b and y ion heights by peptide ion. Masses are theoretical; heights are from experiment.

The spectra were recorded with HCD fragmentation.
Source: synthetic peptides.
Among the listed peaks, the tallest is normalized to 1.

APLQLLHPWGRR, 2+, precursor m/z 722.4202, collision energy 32
1. (169.097, 0.230) "b2+"
2. (175.119, 1.000) "y1+"
3. (282.181, 0.130) "b3+"
4. (331.220, 0.020) "y2+"
5. (388.242, 0.040) "y3+"
6. (404.720, 0.030) "y6++"
7. (410.240, 0.280) "b4+"
8. (461.262, 0.040) "y7++"
9. (517.804, 0.070) "y8++"
10. (523.324, 0.220) "b5+"
11. (574.321, 0.030) "y4+"
12. (581.833, 0.130) "y9++"
13. (635.364, 0.050) "b11++"
14. (636.408, 0.190) "b6+"
15. (638.375, 0.110) "y10++"
16. (671.374, 0.410) "y5+"
17. (686.902, 0.290) "y11++"
18. (773.467, 0.330) "b7+"
19. (808.432, 0.230) "y6+"
20. (921.517, 0.120) "y7+"
21. (1034.601, 0.060) "y8+"
22. (1056.599, 0.030) "b9+"
23. (1162.659, 0.060) "y9+"
24. (1269.721, 0.210) "b11+"
25. (1275.743, 0.040) "y10+"

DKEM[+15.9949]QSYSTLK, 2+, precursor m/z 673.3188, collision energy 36
1. (147.113, 1.000) "y1+"
2. (244.129, 0.530) "b2+"
3. (260.197, 0.590) "y2+"
4. (361.245, 0.330) "y3+"
5. (368.153, 0.060) "b6++"
6. (373.172, 0.530) "b3+"
7. (448.277, 0.540) "y4+"
8. (493.200, 0.020) "b8++"
9. (520.207, 0.100) "b4+"
10. (611.340, 0.330) "y5+"
11. (615.805, 0.140) "y10++"
12. (648.266, 0.100) "b5+"
13. (698.372, 0.580) "y6+"
14. (735.298, 0.150) "b6+"
15. (826.430, 0.350) "y7+"
16. (898.361, 0.120) "b7+"
17. (973.466, 0.290) "y8+"
18. (985.393, 0.050) "b8+"
19. (1086.441, 0.060) "b9+"
20. (1102.509, 0.280) "y9+"

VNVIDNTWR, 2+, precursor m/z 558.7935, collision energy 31
1. (175.119, 0.070) "y1+"
2. (214.119, 1.000) "b2+"
3. (313.187, 0.250) "b3+"
4. (361.198, 0.040) "y2+"
5. (402.704, 0.010) "y6++"
6. (462.246, 0.030) "y3+"
7. (576.289, 0.280) "y4+"
8. (691.316, 0.810) "y5+"
9. (804.400, 0.960) "y6+"
10. (903.468, 0.620) "y7+"
11. (1017.511, 0.180) "y8+"

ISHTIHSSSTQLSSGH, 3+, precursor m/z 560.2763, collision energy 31
1. (156.077, 0.333) "y1+"
2. (201.123, 0.493) "b2+"
3. (338.182, 0.493) "b3+"
4. (345.190, 0.733) "b6++"
5. (387.162, 0.507) "y4+"
6. (388.706, 0.480) "b7++"
7. (432.222, 0.173) "b8++"
8. (439.230, 0.213) "b4+"
9. (475.738, 0.240) "b9++"
10. (500.246, 0.280) "y5+"
11. (526.262, 0.293) "b10++"
12. (564.257, 0.293) "y11++"
13. (671.323, 0.626) "y13++"
14. (689.373, 0.227) "b6+"
15. (729.353, 0.307) "y7+"
16. (739.853, 0.493) "y14++"
17. (783.369, 1.000) "y15++"
18. (816.385, 0.320) "y8+"
19. (903.417, 0.320) "y9+"
20. (950.469, 0.213) "b9+"
21. (990.449, 0.347) "y10+"

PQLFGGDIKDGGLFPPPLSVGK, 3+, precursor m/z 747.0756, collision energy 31
1. (147.113, 0.120) "y1+"
2. (204.134, 0.130) "y2+"
3. (226.119, 0.740) "b2+"
4. (303.203, 0.060) "y3+"
5. (339.203, 0.270) "b3+"
6. (349.216, 0.070) "y7++"
7. (390.235, 0.060) "y4+"
8. (397.742, 0.260) "y8++"
9. (486.271, 0.050) "b4+"
10. (536.277, 0.040) "b10++"
11. (642.353, 0.020) "y13++"
12. (697.424, 0.370) "y7+"
13. (715.341, 0.180) "b7+"
14. (723.375, 0.030) "b14++"
15. (762.943, 0.020) "y15++"
16. (771.901, 0.020) "b15++"
17. (794.477, 1.000) "y8+"
18. (820.428, 0.020) "b16++"
19. (828.425, 0.060) "b8+"
20. (877.478, 0.060) "y18++"
21. (941.545, 0.150) "y9+"
22. (951.012, 0.080) "y19++"
23. (956.520, 0.040) "b9+"
24. (1007.554, 0.120) "y20++"
25. (1071.547, 0.060) "b10+"
26. (1111.651, 0.020) "y11+"
27. (1168.672, 0.030) "y12+"
28. (1185.590, 0.040) "b12+"
29. (1283.699, 0.050) "y13+"
30. (1298.674, 0.040) "b13+"
31. (1445.742, 0.060) "b14+"

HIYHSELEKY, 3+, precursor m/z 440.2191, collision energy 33
1. (182.081, 1.000) "y1+"
2. (251.150, 0.400) "b2+"
3. (276.140, 0.470) "b4++"
4. (310.176, 0.350) "y2+"
5. (319.656, 0.300) "b5++"
6. (384.177, 0.850) "b6++"
7. (414.214, 0.450) "b3+"
8. (439.219, 0.090) "y3+"
9. (440.719, 0.310) "b7++"
10. (453.222, 0.070) "y7++"
11. (505.241, 0.150) "b8++"
12. (534.753, 0.030) "y8++"
13. (551.273, 0.150) "b4+"
14. (552.303, 0.110) "y4+"
15. (569.288, 0.070) "b9++"
16. (638.305, 0.040) "b5+"
17. (681.345, 0.040) "y5+"
18. (767.347, 0.150) "b6+"
19. (768.377, 0.120) "y6+"
20. (880.431, 0.070) "b7+"
21. (905.436, 0.090) "y7+"
22. (1009.474, 0.050) "b8+"

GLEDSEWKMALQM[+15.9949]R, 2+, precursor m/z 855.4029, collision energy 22
1. (171.113, 0.060) "b2+"
2. (175.119, 0.080) "y1+"
3. (322.154, 0.100) "y2+"
4. (415.182, 0.100) "b4+"
5. (450.213, 0.270) "y3+"
6. (502.214, 0.070) "b5+"
7. (540.278, 0.070) "y8++"
8. (563.297, 0.240) "y4+"
9. (631.257, 0.230) "b6+"
10. (634.334, 0.500) "y5+"
11. (648.315, 1.000) "y10++"
12. (705.829, 0.430) "y11++"
13. (765.375, 0.640) "y6+"
14. (770.350, 0.300) "y12++"
15. (817.336, 0.280) "b7+"
16. (893.470, 0.470) "y7+"
17. (945.431, 0.220) "b8+"
18. (1076.472, 0.310) "b9+"
19. (1079.549, 0.490) "y8+"
20. (1147.509, 0.180) "b10+"
21. (1260.593, 0.170) "b11+"
22. (1295.624, 0.080) "y10+"
23. (1410.650, 0.070) "y11+"
24. (1535.687, 0.100) "b13+"

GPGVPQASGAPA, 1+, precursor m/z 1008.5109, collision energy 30
1. (155.081, 0.062) "b2+"
2. (187.108, 0.167) "y2+"
3. (212.103, 0.052) "b3+"
4. (311.171, 0.125) "b4+"
5. (473.235, 0.094) "y6+"
6. (607.320, 0.177) "b7+"
7. (694.352, 0.104) "b8+"
8. (698.347, 1.000) "y8+"
9. (751.373, 0.156) "b9+"
10. (822.410, 0.646) "b10+"

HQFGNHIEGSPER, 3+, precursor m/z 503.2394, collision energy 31
1. (175.119, 0.230) "y1+"
2. (266.125, 0.150) "b2+"
3. (361.162, 0.440) "b6++"
4. (401.214, 0.060) "y3+"
5. (413.193, 0.040) "b3+"
6. (417.704, 0.040) "b7++"
7. (462.730, 0.110) "y8++"
8. (470.215, 0.020) "b4+"
9. (482.225, 0.070) "b8++"
10. (488.246, 0.050) "y4+"
11. (510.736, 0.030) "b9++"
12. (519.752, 0.030) "y9++"
13. (545.268, 0.420) "y5+"
14. (548.263, 0.040) "y10++"
15. (554.252, 0.070) "b10++"
16. (584.258, 0.310) "b5+"
17. (621.797, 0.210) "y11++"
18. (674.310, 1.000) "y6+"
19. (685.826, 0.040) "y12++"
20. (721.316, 0.250) "b6+"
21. (787.394, 0.310) "y7+"
22. (924.453, 0.020) "y8+"

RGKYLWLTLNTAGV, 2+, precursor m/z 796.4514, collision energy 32
1. (118.086, 0.230) "y1+"
2. (175.108, 0.410) "y2+"
3. (246.145, 0.240) "y3+"
4. (342.225, 0.140) "b3+"
5. (347.193, 0.230) "y4+"
6. (459.271, 0.150) "b7++"
7. (461.235, 0.150) "y5+"
8. (505.288, 0.240) "b4+"
9. (509.795, 0.420) "b8++"
10. (566.337, 0.330) "b9++"
11. (618.372, 0.490) "b5+"
12. (623.359, 0.460) "b10++"
13. (673.883, 0.470) "b11++"
14. (709.401, 0.180) "b12++"
15. (737.912, 0.180) "b13++"
16. (804.452, 0.670) "b6+"
17. (917.536, 1.000) "b7+"
18. (1018.583, 0.680) "b8+"
19. (1131.667, 0.560) "b9+"
20. (1245.710, 0.730) "b10+"
21. (1417.795, 0.100) "b12+"

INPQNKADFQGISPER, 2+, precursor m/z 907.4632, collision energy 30
1. (175.119, 0.040) "y1+"
2. (228.134, 0.070) "b2+"
3. (401.214, 0.060) "y3+"
4. (488.246, 0.130) "y4+"
5. (601.330, 0.010) "y5+"
6. (658.352, 0.080) "y6+"
7. (681.344, 0.040) "y12++"
8. (745.373, 0.020) "y13++"
9. (766.421, 0.020) "b7+"
10. (786.410, 0.050) "y7+"
11. (793.900, 1.000) "y14++"
12. (850.921, 0.120) "y15++"
13. (881.448, 0.020) "b8+"
14. (933.479, 0.110) "y8+"
15. (1048.506, 0.100) "y9+"
16. (1119.543, 0.180) "y10+"
17. (1247.638, 0.060) "y11+"
18. (1361.681, 0.090) "y12+"
19. (1489.739, 0.010) "y13+"
20. (1586.792, 0.040) "y14+"

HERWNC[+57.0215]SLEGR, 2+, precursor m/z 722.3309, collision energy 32
1. (175.119, 0.250) "y1+"
2. (232.140, 1.000) "y2+"
3. (267.109, 0.310) "b2+"
4. (361.183, 0.060) "y3+"
5. (423.210, 0.170) "b3+"
6. (442.185, 0.050) "b6++"
7. (474.267, 0.070) "y4+"
8. (485.701, 0.130) "b7++"
9. (542.243, 0.110) "b8++"
10. (561.299, 0.090) "y5+"
11. (589.280, 0.750) "y9++"
12. (606.764, 0.230) "b9++"
13. (609.289, 0.040) "b4+"
14. (635.275, 0.060) "b10++"
15. (653.802, 0.180) "y10++"
16. (721.330, 0.110) "y6+"
17. (723.332, 0.090) "b5+"
18. (835.373, 0.130) "y7+"
19. (883.363, 0.040) "b6+"
20. (1021.452, 0.430) "y8+"
21. (1083.479, 0.130) "b8+"
22. (1212.521, 0.530) "b9+"
23. (1269.543, 0.130) "b10+"